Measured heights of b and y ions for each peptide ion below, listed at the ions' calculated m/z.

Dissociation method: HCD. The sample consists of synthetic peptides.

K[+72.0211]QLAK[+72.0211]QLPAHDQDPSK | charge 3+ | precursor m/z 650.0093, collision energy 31
147.113 : 22.0 <y1+>; 234.145 : 17.3 <y2+>; 329.182 : 74.8 <b2+>;
331.198 : 100.0 <y3+>; 345.159 : 0.1 <y6++>; 357.213 : 13.7 <b5++>;
413.688 : 5.8 <y7++>; 421.243 : 7.2 <b6++>; 442.266 : 29.1 <b3+>;
446.225 : 3.1 <y4+>; 449.207 : 0.9 <y8++>; 477.785 : 1.5 <b7++>;
497.733 : 15.0 <y9++>; 513.303 : 26.8 <b4+>; 526.311 : 1.5 <b8++>;
554.275 : 3.8 <y10++>; 574.283 : 6.7 <y5+>; 618.304 : 4.2 <y11++>;
687.872 : 0.4 <b11++>; 689.310 : 8.3 <y6+>; 713.419 : 7.8 <b5+>;
718.362 : 11.8 <y12++>; 751.902 : 0.5 <b12++>; 753.881 : 18.5 <y13++>;
809.415 : 4.0 <b13++>; 810.423 : 33.7 <y14++>; 826.369 : 8.9 <y7+>;
841.478 : 8.6 <b6+>; 857.942 : 0.4 <b14++>; 874.452 : 1.9 <y15++>;
897.406 : 7.9 <y8+>; 954.562 : 4.3 <b7+>; 994.459 : 61.4 <y9+>;
1051.615 : 0.5 <b8+>; 1107.543 : 10.8 <y10+>; 1122.652 : 0.2 <b9+>;
1235.601 : 4.9 <y11+>; 1435.718 : 1.6 <y12+>

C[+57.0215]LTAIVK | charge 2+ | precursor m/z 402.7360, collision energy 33
147.113 : 100.0 <y1+>; 246.181 : 78.7 <y2+>; 274.122 : 21.4 <b2+>;
359.265 : 22.5 <y3+>; 375.170 : 15.9 <b3+>; 430.302 : 23.8 <y4+>;
446.207 : 13.7 <b4+>; 531.350 : 77.1 <y5+>; 559.291 : 1.4 <b5+>;
644.434 : 17.2 <y6+>

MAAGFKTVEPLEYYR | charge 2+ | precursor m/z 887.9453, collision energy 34
175.119 : 25.7 <y1+>; 274.122 : 0.9 <b3+>; 338.182 : 10.3 <y2+>;
501.246 : 20.7 <y3+>; 630.288 : 5.9 <y4+>; 743.372 : 1.6 <y5+>;
840.425 : 100.0 <y6+>; 969.468 : 59.3 <y7+>; 1068.536 : 45.6 <y8+>;
1169.584 : 89.4 <y9+>

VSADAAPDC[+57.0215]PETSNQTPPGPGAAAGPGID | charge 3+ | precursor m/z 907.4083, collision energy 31
134.045 : 2.0 <y1+>; 187.108 : 19.1 <b2+>; 247.129 : 29.5 <y2+>;
258.145 : 7.7 <b3+>; 373.172 : 14.0 <b4+>; 401.203 : 82.1 <y4+>;
444.209 : 35.0 <b5+>; 458.225 : 76.9 <y5+>; 515.246 : 74.0 <b6+>;
529.262 : 24.4 <y6+>; 600.299 : 7.8 <y7+>; 612.299 : 3.1 <b7+>;
727.326 : 0.7 <b8+>; 825.410 : 4.1 <y10+>; 882.432 : 14.5 <y11+>;
887.356 : 12.7 <b9+>; 979.484 : 6.1 <y12+>; 1076.537 : 100.0 <y13+>;
1113.452 : 10.1 <b11+>; 1177.585 : 3.7 <y14+>; 1214.499 : 3.6 <b12+>;
1301.531 : 4.2 <b13+>; 1415.574 : 5.1 <b14+>; 1543.633 : 1.2 <b15+>;
1644.681 : 1.6 <b16+>

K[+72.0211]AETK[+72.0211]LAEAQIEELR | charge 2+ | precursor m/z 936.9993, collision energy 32
175.119 : 24.8 <y1+>; 272.160 : 57.2 <b2+>; 288.203 : 14.1 <y2+>;
401.203 : 54.2 <b3+>; 417.246 : 7.2 <y3+>; 502.251 : 19.0 <b4+>;
546.288 : 14.2 <y4+>; 586.320 : 1.1 <y10++>; 659.372 : 16.9 <y5+>;
686.378 : 2.9 <y11++>; 702.367 : 20.3 <b5+>; 736.901 : 2.1 <y12++>;
787.431 : 19.7 <y6+>; 815.451 : 4.9 <b6+>; 858.468 : 29.3 <y7+>;
886.488 : 6.9 <b7+>; 987.511 : 42.2 <y8+>; 1015.531 : 1.6 <b8+>;
1058.548 : 100.0 <y9+>; 1086.568 : 0.6 <b9+>; 1171.632 : 69.8 <y10+>;
1214.626 : 2.7 <b10+>; 1327.710 : 0.8 <b11+>; 1371.748 : 26.8 <y11+>;
1472.796 : 23.0 <y12+>; 1601.838 : 18.1 <y13+>; 1672.875 : 5.3 <y14+>;
1698.880 : 0.4 <b14+>

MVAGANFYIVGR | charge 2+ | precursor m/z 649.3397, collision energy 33
175.119 : 22.1 <y1+>; 231.116 : 23.7 <b2+>; 232.140 : 15.7 <y2+>;
302.153 : 2.2 <b3+>; 331.209 : 7.9 <y3+>; 359.175 : 2.8 <b4+>;
444.293 : 12.0 <y4+>; 607.356 : 22.9 <y5+>; 754.425 : 17.5 <y6+>;
868.468 : 27.0 <y7+>; 939.505 : 10.8 <y8+>; 996.526 : 39.0 <y9+>;
1067.563 : 100.0 <y10+>; 1166.632 : 6.8 <y11+>

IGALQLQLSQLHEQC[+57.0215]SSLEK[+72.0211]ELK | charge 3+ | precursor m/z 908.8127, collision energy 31
147.113 : 8.2 <y1+>; 171.113 : 38.2 <b2+>; 242.150 : 100.0 <b3+>;
260.197 : 19.0 <y2+>; 355.234 : 18.5 <b4+>; 389.239 : 14.2 <y3+>;
483.293 : 12.7 <b5+>; 589.356 : 15.4 <y4+>; 596.377 : 5.3 <b6+>;
711.843 : 0.8 <y11++>; 716.401 : 0.4 <b13++>; 718.398 : 5.7 <y5+>;
724.435 : 0.7 <b7+>; 831.482 : 6.5 <y6+>; 836.914 : 1.7 <y13++>;
837.519 : 1.6 <b8+>; 860.446 : 1.5 <b15++>; 900.943 : 1.5 <y14++>;
918.514 : 5.8 <y7+>; 947.478 : 0.9 <b17++>; 1005.546 : 4.0 <y8+>;
1185.602 : 1.6 <y19++>; 1293.635 : 5.7 <y10+>; 1306.173 : 0.6 <y22++>

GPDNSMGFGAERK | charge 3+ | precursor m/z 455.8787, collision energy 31
147.113 : 18.6 <y1+>; 152.111 : 2.5 <y2++>; 155.081 : 31.6 <b2+>;
252.150 : 9.8 <y4++>; 270.108 : 12.0 <b3+>; 280.661 : 17.9 <y5++>;
303.214 : 3.2 <y2+>; 354.195 : 12.9 <y6++>; 382.706 : 2.2 <y7++>;
384.151 : 5.2 <b4+>; 432.257 : 13.2 <y3+>; 448.226 : 100.0 <y8++>;
471.183 : 5.2 <b5+>; 491.742 : 28.6 <y9++>; 503.294 : 11.7 <y4+>;
548.764 : 7.1 <y10++>; 560.315 : 73.6 <y5+>; 602.224 : 0.7 <b6+>;
606.277 : 23.9 <y11++>; 610.262 : 0.5 <b12++>; 654.804 : 2.7 <y12++>;
707.383 : 12.9 <y6+>; 764.405 : 39.4 <y7+>; 806.314 : 5.4 <b8+>;
895.445 : 6.7 <y8+>; 982.477 : 3.9 <y9+>

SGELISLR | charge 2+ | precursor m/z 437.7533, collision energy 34
145.061 : 21.4 <b2+>; 175.119 : 100.0 <y1+>; 274.103 : 29.7 <b3+>;
288.203 : 8.3 <y2+>; 375.235 : 37.4 <y3+>; 387.187 : 2.3 <b4+>;
488.319 : 43.8 <y4+>; 601.403 : 34.6 <y5+>; 730.446 : 9.9 <y6+>;
787.467 : 8.2 <y7+>